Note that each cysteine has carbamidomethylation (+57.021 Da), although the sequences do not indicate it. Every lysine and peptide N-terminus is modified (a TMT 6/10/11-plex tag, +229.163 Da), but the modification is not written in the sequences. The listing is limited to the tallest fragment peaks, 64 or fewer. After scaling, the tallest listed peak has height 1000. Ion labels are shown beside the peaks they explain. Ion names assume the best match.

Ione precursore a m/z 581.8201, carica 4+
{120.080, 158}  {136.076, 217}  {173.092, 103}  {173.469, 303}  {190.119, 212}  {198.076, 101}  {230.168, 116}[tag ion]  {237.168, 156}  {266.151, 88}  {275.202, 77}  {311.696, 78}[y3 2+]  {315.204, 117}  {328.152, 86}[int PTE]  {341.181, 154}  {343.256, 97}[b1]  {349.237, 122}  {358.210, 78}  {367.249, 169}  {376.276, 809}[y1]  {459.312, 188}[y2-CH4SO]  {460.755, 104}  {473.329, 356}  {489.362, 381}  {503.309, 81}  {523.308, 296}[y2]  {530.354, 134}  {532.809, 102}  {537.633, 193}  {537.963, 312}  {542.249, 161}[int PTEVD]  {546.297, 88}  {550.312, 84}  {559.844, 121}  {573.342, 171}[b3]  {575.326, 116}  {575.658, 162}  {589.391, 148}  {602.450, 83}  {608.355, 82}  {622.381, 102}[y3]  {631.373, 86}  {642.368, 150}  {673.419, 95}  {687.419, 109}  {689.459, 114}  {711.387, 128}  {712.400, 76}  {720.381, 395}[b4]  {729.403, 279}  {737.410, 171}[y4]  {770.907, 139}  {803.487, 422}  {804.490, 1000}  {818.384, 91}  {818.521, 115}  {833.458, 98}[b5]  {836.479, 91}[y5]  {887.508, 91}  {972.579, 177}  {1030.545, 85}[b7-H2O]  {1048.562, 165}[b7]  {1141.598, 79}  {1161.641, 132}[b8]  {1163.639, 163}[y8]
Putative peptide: ITEM[Oxidation]LSQLPTEVDVM[Oxidation]K
Confidence in the match: almost certain, 99%
Modified residues: oxidation on M4 and oxidation on M15; Molecular formula: C95[13C]8H176N20[15N]2O33S2; Calculated monoisotopic mass: 2323.2421 Da; Precursor mass error: +4.0 ppm; Cleavages seen: 11 of 15; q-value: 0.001; Order taken from the database: T2-E3, S6-Q7, P9-E11

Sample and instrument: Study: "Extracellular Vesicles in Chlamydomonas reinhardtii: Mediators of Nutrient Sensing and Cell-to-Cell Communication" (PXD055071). The sample was obtained from Chlamydomonas reinhardtii. Sample details: material: extracellular vesicles from culture medium. The proteins had been digested by trypsin. Peptides were fragmented with HCD and the spectra were recorded on Orbitrap Fusion.